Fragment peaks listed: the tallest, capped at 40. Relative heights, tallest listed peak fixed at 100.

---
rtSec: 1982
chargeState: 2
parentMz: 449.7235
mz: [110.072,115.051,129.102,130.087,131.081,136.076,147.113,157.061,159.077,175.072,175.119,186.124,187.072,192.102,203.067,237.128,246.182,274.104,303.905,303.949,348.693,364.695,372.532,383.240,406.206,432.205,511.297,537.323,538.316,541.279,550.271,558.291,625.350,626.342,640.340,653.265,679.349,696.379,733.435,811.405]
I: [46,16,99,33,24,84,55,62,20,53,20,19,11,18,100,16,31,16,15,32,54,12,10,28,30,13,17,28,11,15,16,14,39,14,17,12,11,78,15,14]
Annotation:
y1 147.11
y3 383.24
y4 511.30
y6 696.38
y6(2+) 348.69
b2 203.07
y1-H2O 129.10
y1-NH3 130.09
y6-NH3 679.35
a2 175.07
imm(H) 110.07
Candidates, best first:
  DSQGQVHK: 0.45
  SDQGQVHK: 0.30
  DSQGQHVK: 0.15

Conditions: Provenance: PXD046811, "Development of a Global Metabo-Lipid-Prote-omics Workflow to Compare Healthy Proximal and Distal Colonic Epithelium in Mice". Origin (species): Mus musculus. Conditions of this sample: genotype: wild type; health: healthy. Digest: trypsin. The instrument in this experiment was Q Exactive HF-X; ions were fragmented by HCD.